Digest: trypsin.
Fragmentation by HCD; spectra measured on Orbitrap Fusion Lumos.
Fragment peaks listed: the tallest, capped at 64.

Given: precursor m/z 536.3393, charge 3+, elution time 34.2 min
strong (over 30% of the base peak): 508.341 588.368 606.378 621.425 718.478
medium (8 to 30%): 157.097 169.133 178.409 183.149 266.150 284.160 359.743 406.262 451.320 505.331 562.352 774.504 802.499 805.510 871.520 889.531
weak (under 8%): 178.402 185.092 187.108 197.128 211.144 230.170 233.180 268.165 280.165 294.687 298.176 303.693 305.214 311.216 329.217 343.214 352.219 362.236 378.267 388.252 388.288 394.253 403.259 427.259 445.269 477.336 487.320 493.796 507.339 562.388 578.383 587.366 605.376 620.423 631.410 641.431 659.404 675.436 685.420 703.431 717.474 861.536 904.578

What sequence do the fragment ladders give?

The precursor at m/z 536.3393, charge 3+, has a neutral mass of 1605.996 Da.

Stepping through the y ions from the C-terminus, beginning from water plus a proton (19.018):
y1 451.320: +432.302 = K(+304.21)
y2 508.341: +57.021 = G
y3 621.425: +113.084 = L/I
y4 718.478: +97.053 = P
y5 805.510: +87.032 = S
y6 904.578: +99.068 = V
What is left from the last y ion to MH+: 702.43 = a gap that this step does not resolve

Take a proton (1.007) as the start and read the b series from the N-terminus:
b1 406.262: +405.255 = T with the terminal +304.21
b2 505.331: +99.069 = V
b3 606.378: +101.047 = T
b4 703.431: +97.053 = P
b5 802.499: +99.068 = V
b6 889.531: +87.032 = S

Sequence matched: [TMTpro]-TVTPVSPLGK[TMTpro] (theoretical mass 1605.995 Da). The mass differences alone cannot distinguish L from I.

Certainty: 0.99
What each peak is: 508.341 y2, 606.378 b3, 621.425 y3, 588.368 b3-H2O, 718.478 y4, 183.149 int. PL-CO, 505.331 b2, 359.743 y4++, 802.499 b5, 889.531 b6, 406.262 b1, 451.320 y1, 871.520 b6-H2O, 805.510 y5, 284.160 int. PVS, 266.150 int. PVS-H2O, 157.097 int. SP-CO, 169.133 int. PV-CO, 774.504 a5, 211.144 int. PL, 403.259 y5++, 578.383 a3, 861.536 a6, 185.092 int. SP, 197.128 int. PV, 487.320 b2-H2O, 305.214 intact tag, 477.336 a2, 298.176 int. VTP, 703.431 b4, 268.165 int. PLG, 187.108 int. VS, 685.420 b4-H2O, 280.165 int. VTP-H2O, 311.216 y3++, 675.436 a4, 378.267 a1, 904.578 y6, 394.253 y5-H2O++